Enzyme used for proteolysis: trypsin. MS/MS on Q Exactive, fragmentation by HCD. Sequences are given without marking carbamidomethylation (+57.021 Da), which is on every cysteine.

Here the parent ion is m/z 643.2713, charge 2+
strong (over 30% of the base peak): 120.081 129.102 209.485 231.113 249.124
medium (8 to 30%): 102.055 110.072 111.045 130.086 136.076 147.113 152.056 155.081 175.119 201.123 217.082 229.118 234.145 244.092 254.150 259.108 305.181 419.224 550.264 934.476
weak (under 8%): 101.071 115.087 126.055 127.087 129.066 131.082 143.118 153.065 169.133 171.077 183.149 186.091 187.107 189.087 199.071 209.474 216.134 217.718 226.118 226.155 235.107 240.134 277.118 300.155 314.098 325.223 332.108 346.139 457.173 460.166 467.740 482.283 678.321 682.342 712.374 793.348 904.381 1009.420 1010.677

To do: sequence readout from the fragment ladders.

Precursor neutral mass is 1284.528 Da (m/z 643.2713, charge state 2+).

Start at 19.018 (water plus a proton) and follow the y series from the C-terminus:
y1 147.113: +128.095 = K
y2 234.145: +87.032 = S
y3 305.181: +71.036 = A
y4 419.224: +114.043 = N
y5 550.264: +131.040 = M
y6 678.321: +128.057 = Q
y7 793.348: +115.027 = D
y9 1009.420: +216.072 = a gap that may be D + T, or E + S (this step gives no order)
The last y ion falls 276.12 short of MH+, which corresponds to a gap that may be E + F (this step gives no order)

The steps fix <276.12><216.072>DQMNASK, where a mass stands for residues that they leave open.

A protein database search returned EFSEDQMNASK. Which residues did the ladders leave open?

276.12 Da is EF, whose residues add up to 276.111.
216.072 Da is SE, whose residues add up to 216.075.
The whole peptide comes to 1284.529 Da, against 1284.528 measured.

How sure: 99%
Peak annotations:
101.071: immonium Q
102.055: a1
120.081: immonium F
129.102: y1-H2O
130.086: y1-NH3
147.113: y1
216.134: y2-H2O
234.145: y2
249.124: a2
259.108: b2-H2O
277.118: b2
305.181: y3
314.098: SED-H2O internal
332.108: SED internal
346.139: b3-H2O
419.224: y4
460.166: SEDQ internal
550.264: y5
678.321: y6
793.348: y7
904.381: y8-H2O
1009.420: y9